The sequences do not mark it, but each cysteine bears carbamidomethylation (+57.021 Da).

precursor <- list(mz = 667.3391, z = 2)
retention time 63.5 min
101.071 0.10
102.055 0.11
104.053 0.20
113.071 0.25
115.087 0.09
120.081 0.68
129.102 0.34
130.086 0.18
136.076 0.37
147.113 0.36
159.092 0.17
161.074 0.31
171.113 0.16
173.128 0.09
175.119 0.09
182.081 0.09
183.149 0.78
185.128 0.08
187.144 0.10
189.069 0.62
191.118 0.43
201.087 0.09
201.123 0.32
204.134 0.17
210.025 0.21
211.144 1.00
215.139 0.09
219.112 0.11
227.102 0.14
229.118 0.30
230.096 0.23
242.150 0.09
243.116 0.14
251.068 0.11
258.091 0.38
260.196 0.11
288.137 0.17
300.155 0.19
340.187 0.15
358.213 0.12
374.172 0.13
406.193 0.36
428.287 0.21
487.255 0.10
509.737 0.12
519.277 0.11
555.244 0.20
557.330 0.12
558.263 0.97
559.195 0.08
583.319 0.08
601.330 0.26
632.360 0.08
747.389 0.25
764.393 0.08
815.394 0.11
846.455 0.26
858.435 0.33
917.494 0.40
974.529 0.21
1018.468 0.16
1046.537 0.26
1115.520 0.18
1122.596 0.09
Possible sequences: {"GMVEAVDLISDGK": "99%"}
Molecular formula: C56H96N14O21S; Share of listed intensity explained: 30%; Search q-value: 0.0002; Protein match: 10-formyltetrahydrofolate dehydrogenase (PLOB_00020368, A0ABN8RGF8); Position in protein: 203-215; Organism: Porites lobata
Peak labels: 147.11 [y1 +K] | 204.13 [y2 +G] | 406.19 [y4 +SD] | 519.28 [y5 +I] | 632.36 [y6 +L] | 747.39 [y7 +D] | 846.46 [y8 +V] | 917.49 [y9 +A] | 1046.54 [y10 +E] | 189.07 [b2 +GM] | 288.14 [b3 +V] | 815.39 [b8] | 129.10 [y1-H2O] | 130.09 [y1-NH3] | 161.07 [a2] | 300.16 [VEA internal] | 102.06 [Imm-E] | 104.05 [Imm-M]

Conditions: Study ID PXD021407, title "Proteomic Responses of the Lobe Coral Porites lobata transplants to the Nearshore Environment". Sample source (organism): Porites lobata. Recorded for this sample: material: coral fragment; extract: host S9 post-mitochondrial protein fraction, tryptic digest. The protein sample was treated with trypsin for digestion. The fragmentation method was HCD, and the measurements were made on Q Exactive.